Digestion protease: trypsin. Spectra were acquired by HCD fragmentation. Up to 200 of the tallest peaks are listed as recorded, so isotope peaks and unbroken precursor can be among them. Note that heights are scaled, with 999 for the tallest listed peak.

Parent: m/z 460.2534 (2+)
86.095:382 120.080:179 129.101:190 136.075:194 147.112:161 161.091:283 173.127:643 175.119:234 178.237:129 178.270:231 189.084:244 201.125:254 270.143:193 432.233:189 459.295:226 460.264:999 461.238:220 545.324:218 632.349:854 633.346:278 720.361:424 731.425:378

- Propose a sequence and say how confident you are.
  TSVSLAWR
Certainty: confident, 99%

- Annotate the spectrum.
  632.349  y5
173.127  internal-SL-CO
86.095  imm. L/I
731.425  y6
161.091  a2
201.125  internal-SL
189.084  b2
175.119  y1
545.324  y4
270.143  b3-H2O
432.233  y3